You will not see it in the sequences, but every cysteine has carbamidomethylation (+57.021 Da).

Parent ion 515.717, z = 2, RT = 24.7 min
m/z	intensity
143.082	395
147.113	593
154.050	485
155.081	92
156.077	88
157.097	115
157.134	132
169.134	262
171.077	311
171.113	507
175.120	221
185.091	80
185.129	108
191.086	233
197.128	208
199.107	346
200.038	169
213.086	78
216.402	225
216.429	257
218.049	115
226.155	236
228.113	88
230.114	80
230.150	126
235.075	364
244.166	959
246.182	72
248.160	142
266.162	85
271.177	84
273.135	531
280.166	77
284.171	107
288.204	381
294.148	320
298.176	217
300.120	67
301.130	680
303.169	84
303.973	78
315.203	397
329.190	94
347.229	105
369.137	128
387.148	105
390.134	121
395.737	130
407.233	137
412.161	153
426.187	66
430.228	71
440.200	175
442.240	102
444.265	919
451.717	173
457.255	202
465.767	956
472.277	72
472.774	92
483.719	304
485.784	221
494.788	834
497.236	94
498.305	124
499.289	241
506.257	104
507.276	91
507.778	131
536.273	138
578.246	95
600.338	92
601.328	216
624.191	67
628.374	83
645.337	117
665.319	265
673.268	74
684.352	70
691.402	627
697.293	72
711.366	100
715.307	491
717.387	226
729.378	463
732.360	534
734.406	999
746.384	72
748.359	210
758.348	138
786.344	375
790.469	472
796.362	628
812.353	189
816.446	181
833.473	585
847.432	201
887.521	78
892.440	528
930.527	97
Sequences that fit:
- SM(+15.99)MEEIM(+15.99)K (confidence 0.90)
PTMs: oxidation on M2 and oxidation on M7
Backbone bonds with an ion: 6 of 7
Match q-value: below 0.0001
Source protein: Fibrinogen gamma-B chain (FGG, P12799)
Location: 112-119
Species: Bos taurus
Stretches of unproven order: S1-M2
Ions assigned:
796.36 → y6
147.11 → y1
732.36 → y6-CH4SO
235.08 → b2
294.15 → y2
171.08 → b2-CH4SO
483.72 → precursor-CH4SO^2+
665.32 → y5
536.27 → y4
407.23 → y3
230.15 → y2-CH4SO
472.28 → y4-CH4SO

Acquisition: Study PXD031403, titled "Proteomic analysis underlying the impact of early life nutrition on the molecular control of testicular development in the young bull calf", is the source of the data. The sample was prepared from Bos taurus. Sample conditions: material: testes parenchyma. The digest was prepared with trypsin. Instrument: Q Exactive; fragmentation: HCD.